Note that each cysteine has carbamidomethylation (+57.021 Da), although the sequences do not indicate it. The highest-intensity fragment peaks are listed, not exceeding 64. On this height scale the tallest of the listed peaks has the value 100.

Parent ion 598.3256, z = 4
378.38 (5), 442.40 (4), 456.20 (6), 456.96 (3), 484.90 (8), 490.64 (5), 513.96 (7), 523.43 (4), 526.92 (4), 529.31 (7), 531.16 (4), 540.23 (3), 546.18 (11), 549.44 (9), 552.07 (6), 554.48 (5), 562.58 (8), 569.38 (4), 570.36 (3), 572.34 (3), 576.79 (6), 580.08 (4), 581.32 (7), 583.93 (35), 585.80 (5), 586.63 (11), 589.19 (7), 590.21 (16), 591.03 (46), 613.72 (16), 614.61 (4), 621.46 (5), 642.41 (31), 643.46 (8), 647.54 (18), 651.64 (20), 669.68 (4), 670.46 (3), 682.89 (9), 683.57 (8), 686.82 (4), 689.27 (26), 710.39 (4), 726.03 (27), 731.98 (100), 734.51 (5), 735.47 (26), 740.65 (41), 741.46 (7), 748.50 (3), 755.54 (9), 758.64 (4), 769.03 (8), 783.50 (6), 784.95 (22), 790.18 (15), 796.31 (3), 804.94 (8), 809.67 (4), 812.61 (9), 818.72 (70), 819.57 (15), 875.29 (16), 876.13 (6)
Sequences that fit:
1. KGTELLLGVDALGLNVYDKEDK [near certain, 99%]
Chemical formula: C106H176N26O36; Explained intensity: 42%; Backbone bonds with an ion: 9 of 21; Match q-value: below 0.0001
Peak labels:
| m/z | ion |
|---|---|
| 529.31 | b5 |
| 546.18 | y15^3 |
| 549.44 | b11^2 |
| 562.58 | y9^2 |
| 583.93 | y16^3 |
| 591.03 | y10^2 |
| 642.41 | b6 |
| 643.46 | b6 13C |
| 647.54 | y11^2 |
| 682.89 | y12^2 |
| 740.65 | y13^2 |
| 755.54 | b7 |
| 790.18 | y14^2 |
| 812.61 | b8 |
| 818.72 | y15^2 |
| 875.29 | y16^2 |

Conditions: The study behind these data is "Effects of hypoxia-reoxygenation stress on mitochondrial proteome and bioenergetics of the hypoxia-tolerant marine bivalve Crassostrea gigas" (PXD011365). The sample derives from Magallana gigas. Sample details: material: gill mitochondria; extract: phosphoprotein-enriched mitochondrial proteins. Proteins were cut into peptides with trypsin. Fragments were measured at unit resolution, so match them within 0.5 m/z.